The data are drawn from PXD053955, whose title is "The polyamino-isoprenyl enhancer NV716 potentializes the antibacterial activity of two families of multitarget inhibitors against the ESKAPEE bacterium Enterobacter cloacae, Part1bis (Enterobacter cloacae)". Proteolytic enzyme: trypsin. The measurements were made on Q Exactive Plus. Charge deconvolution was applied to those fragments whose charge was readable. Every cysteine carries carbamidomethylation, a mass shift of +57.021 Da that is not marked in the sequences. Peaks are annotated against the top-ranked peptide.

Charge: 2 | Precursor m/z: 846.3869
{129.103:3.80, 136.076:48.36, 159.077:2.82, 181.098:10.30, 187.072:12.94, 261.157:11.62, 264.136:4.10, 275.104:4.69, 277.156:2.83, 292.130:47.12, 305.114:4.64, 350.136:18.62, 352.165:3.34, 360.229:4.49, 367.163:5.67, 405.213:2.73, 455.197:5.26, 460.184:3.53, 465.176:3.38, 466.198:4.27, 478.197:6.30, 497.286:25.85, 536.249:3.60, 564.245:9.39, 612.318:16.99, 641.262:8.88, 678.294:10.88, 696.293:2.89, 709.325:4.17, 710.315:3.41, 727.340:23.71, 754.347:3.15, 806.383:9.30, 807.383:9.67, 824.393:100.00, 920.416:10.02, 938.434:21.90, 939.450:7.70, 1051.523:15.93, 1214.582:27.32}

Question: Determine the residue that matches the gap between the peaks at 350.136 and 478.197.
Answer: Measured gap 128.061 versus residue mass 128.059: a match to glutamine (Q).

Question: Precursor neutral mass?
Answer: In daltons, 1690.759, from (m/z − 1.00728) × 2.

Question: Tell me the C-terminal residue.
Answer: Residue: lysine (K).

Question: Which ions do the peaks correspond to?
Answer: y2 +NK = 261.157, y3 +V = 360.229, y4 +H = 497.286, y5 +D = 612.318, y6 +N(deam) = 727.340, y7 +P = 824.393, y8 +N = 938.434, y9 +L = 1051.523, y10 +Y = 1214.582, b2 +GE = 187.072, b3 +Y = 350.136, b4 +Q = 478.197, b5 +Y = 641.262, b6 +L = 754.347, y1-H2O = 129.103, y6-H2O = 709.325, y6-NH3 = 710.315, y7-H2O = 806.383, y8-H2O = 920.416, b4-H2O = 460.184, a2 = 159.077, YQ-CO internal = 264.136, YL internal = 277.156, YQ internal = 292.130, DHV internal = 352.165, QYL internal = 405.213, YQY internal = 455.197, PN(deam)DH internal = 465.176, PN(deam)DHV internal = 564.245, immonium Y = 136.076, y7-H2O isotope = 807.383

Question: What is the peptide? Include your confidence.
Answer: {"GEYQYLNPN(deam)DHVNK": "99%"}

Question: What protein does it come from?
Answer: Aspartate ammonia-lyase (TUM16652_04680, A0ABD0BP20), residues 127 to 140; it is shared, with other genes numbering 2.

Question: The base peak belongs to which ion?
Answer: m/z 824.393, ion y7, the last 7 residues (PNDHVNK), charge 1+.